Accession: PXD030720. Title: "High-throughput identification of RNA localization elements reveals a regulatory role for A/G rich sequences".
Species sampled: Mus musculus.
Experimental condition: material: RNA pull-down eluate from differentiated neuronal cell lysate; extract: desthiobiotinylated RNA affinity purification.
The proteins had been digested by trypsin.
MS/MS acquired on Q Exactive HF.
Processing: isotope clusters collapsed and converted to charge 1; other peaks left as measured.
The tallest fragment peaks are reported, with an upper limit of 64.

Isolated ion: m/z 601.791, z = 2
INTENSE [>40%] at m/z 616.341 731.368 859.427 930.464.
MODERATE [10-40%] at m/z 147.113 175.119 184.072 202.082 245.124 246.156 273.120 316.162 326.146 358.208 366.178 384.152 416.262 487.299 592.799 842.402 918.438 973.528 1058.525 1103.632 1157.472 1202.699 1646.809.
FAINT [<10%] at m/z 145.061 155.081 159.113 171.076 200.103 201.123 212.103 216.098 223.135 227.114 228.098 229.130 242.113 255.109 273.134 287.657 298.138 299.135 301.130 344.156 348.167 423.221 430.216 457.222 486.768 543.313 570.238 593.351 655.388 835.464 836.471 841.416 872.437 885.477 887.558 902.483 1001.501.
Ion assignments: 145.061 (b2) | 175.119 (y1) | 184.072 (b3-H2O) | 200.103 (internal-AQ) | 202.082 (b3) | 216.098 (internal-SGA) | 229.130 (y2-NH3) | 245.124 (a4) | 246.156 (y2) | 255.109 (b4-H2O) | 273.120 (b4) | 316.162 (a5) | 326.146 (b5-H2O) | 344.156 (b5) | 416.262 (y4) | 430.216 (y8²⁺) | 457.222 (y9-NH3²⁺) | 487.299 (y5) | 616.341 (y6) | 731.368 (y7) | 841.416 (y8-H2O) | 842.402 (y8-NH3) | 859.427 (y8) | 930.464 (y9) | 1001.501 (y10) | 1058.525 (y11)
Suggested sequence: GSGAAQDEAGLAR
Chance of being right: 0.99
Modifications: none
Calculated monoisotopic mass: 1201.5687 Da
Bond coverage: 10 of 12
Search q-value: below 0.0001
Organism: Mus musculus
Neutral mass: 1201.567 Da
Order not shown by the fragments: G1-S2, G10-L11